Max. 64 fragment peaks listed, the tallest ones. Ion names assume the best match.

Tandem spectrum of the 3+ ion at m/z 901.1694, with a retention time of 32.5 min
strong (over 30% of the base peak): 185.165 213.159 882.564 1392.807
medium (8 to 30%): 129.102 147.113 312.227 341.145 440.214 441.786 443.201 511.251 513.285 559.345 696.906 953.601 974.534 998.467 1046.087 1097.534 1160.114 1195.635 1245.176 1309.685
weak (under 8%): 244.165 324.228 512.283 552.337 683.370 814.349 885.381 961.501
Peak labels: 213.159 [b2]; 185.165 [a2]; 1392.807 [y13]; 882.564 [y8]; 953.601 [y9]; 312.227 [b3]; 341.145 [PEN internal]; 1245.176 [y24++]; 440.214 [PENV internal]; 1195.635 [y23++]; 511.251 [PENVA internal]; 1160.114 [y22++]; 443.201 [AYAH internal]; 559.345 [y5]; 147.113 [y1]; 129.102 [y1-H2O]; 1309.685 [b13]; 441.786 [y8++]; 696.906 [y13++]; 683.370 [b7]; 324.228 [PLI internal]; 552.337 [PLIVE internal]
Match: VLVADNAAYAHALPENVAPLIVELAK - fairly confident
Calculated monoisotopic mass: 2700.4851 Da
Precursor error: +0.5 ppm
Measured neutral mass: 2700.486 Da

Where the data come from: Conditions of this sample: material: biological traces on historical clothing; extract: SDS-PAGE single band, trypsin digest. Proteolytic enzyme: trypsin. The instrument used was Orbitrap Astral.